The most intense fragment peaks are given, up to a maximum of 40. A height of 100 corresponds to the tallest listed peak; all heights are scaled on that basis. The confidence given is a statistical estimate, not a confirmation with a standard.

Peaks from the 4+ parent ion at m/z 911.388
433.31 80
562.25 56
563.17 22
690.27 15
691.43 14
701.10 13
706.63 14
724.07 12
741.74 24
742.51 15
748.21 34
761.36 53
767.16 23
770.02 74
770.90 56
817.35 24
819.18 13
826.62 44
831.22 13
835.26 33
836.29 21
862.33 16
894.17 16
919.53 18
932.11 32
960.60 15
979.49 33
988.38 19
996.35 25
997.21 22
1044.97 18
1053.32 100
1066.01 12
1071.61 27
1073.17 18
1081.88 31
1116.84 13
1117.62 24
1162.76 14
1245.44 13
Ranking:
1) EGGGDSSASSPTEEEQEQGEIGAC(+57.02)SDEGTAQEGK(+229.16) - highly likely
Chemical formula: C139[13C]4H225N40[15N]O68S; Monoisotopic mass: 3641.5234 Da; Matched intensity: 60%; Bonds covered: 12 of 33; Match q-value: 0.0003; Taxon: Homo sapiens; Order not shown by the fragments: E1-S9, P11-G19, C24-G28, G33-K34
Assigned peaks:
* 433.31 = y2
* 562.25 = y3
* 690.27 = y4
* 761.36 = y5
* 862.33 = y6
* 770.02 = y13(2+)
* 826.62 = y14(2+)
* 748.21 = b9
* 835.26 = b10
* 932.11 = b19(2+)
* 996.35 = b20(2+)
* 1053.32 = b21(2+)
* 1081.88 = b22(2+)
* 1116.84 = b23(2+)
* 919.53 = y7 or y16(2+)
* 563.17 = y3 13C
* 836.29 = b10 13C

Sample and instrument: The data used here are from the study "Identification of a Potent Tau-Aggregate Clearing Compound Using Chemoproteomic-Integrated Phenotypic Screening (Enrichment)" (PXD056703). Sample organism: Homo sapiens. Experimental condition: strain: SH-SY5Y; material: cell lysate; extract: streptavidin enrichment of probe-labelled proteins. Protease: trypsin. The mass spectrometer used was Orbitrap Fusion Lumos, with CID as the fragmentation method. Expect fragment mass errors of up to 0.5 m/z.